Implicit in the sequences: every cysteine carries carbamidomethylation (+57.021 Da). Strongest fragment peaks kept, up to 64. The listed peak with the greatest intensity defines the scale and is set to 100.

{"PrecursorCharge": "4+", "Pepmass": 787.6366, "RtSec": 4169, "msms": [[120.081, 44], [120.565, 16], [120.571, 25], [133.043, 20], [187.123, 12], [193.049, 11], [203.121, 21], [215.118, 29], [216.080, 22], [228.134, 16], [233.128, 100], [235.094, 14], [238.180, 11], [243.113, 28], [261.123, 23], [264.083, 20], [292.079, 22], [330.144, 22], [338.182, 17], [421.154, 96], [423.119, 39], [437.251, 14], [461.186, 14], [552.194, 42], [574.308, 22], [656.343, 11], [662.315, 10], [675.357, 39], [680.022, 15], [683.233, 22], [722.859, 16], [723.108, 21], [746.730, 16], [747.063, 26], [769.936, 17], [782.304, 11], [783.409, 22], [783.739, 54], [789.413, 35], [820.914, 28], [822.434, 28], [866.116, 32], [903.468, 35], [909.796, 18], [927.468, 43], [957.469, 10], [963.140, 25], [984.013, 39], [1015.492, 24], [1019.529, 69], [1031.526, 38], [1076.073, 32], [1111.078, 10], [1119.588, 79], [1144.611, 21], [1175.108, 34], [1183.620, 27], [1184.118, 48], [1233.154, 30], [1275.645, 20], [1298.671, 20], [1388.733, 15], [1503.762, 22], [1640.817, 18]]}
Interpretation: (ac)-AFCMMVQSLAINVHDLMLQDITHVYR
How sure: 85%
Could also be: none of these, probability 15%
Mods: acetylation on the N-terminus
Formula: C138H219N37O39S4
Calculated monoisotopic mass: 3146.5174 Da
Precursor error: -0.0 ppm
Cleavages seen: 21 of 25
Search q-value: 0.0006
Protein match: Condensin complex subunit 1 (dpy-28, Q9U2M1)
Residues: 360-385
Taxon: Caenorhabditis elegans
Observed mass: 3146.517 Da
Interpreted peaks:
338.182,y2
437.251,y3
574.308,y4
675.357,y5
903.468,y7
1031.526,y8
1144.611,y9
1275.645,y10
1388.733,y11
1503.762,y12
1640.817,y13
820.914,y13++
927.468,y15++
984.013,y16++
656.343,y16+++
1019.529,y17++
680.022,y17+++
1076.073,y18++
1119.588,y19++
746.730,y19+++
1183.620,y20++
789.413,y20+++
1233.154,y21++
822.434,y21+++
1298.671,y22++
866.116,y22+++
909.796,y23+++
963.140,y24+++
261.123,b2
421.154,b3
552.194,b4
683.233,b5
782.304,b6
1111.078,y19-NH3++
1175.108,y20-NH3++
243.113,b2-H2O
233.128,a2
228.134,internal-VQ
264.083,internal-CM-CO
292.079,internal-CM
423.119,internal-CMM
120.081,imm(F)
133.043,imm(C(cam))
747.063,y19+++ isotope
1184.118,y20++ isotope

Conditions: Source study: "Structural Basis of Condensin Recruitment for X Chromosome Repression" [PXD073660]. Species of origin: Caenorhabditis elegans. Conditions of this sample: treatment: BS3 cross-linking; dose: 0.5 mM BS3; extract: in-gel trypsin digest of cross-linked bands. Digestion of the proteins employed trypsin. Mass spectrometer used: Orbitrap Ascend.